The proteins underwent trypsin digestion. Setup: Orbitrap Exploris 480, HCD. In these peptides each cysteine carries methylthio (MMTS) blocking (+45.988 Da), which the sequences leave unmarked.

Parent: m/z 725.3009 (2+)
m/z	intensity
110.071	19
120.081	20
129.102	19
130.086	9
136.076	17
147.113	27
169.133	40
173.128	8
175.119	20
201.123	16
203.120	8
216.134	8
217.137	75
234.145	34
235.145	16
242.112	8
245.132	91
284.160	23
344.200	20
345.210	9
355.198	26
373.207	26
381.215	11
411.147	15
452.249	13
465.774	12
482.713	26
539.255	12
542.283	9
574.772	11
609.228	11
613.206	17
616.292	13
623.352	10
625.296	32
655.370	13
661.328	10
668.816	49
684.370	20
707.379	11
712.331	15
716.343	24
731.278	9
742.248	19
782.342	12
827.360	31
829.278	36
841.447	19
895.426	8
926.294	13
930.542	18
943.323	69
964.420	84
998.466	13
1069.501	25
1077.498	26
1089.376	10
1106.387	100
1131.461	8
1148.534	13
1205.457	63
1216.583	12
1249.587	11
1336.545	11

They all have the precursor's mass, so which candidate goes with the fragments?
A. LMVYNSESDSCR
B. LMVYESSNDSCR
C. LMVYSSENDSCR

(A)
For the b and y ions, the match counts are 10 for A, 7 for B and 7 for C.

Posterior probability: 90%
Fragment matches: 136.076 [imm. Y]; 175.119 [y1]; 217.137 [a2]; 245.132 [b2]; 344.200 [b3]; 411.147 [y3]; 613.206 [y5]; 742.248 [y6]; 829.278 [y7]; 926.294 [y8-NH3]; 943.323 [y8]; 1106.387 [y9]; 1205.457 [y10]
Another precursor seems to contribute: ISTAIHDMEAFSK/2 at m/z 725.36, with 147.113 [y1]; 201.123 [b2]; 234.145 [y2]; 373.207 [b4]; 381.215 [y3]; 452.249 [y4]; 623.352 [b6]; 712.331 [y6]; 827.360 [y7]; 964.420 [y8]; 998.466 [b9]; 1069.501 [b10]; 1077.498 [y9]; 1148.534 [y10]; 1249.587 [y11]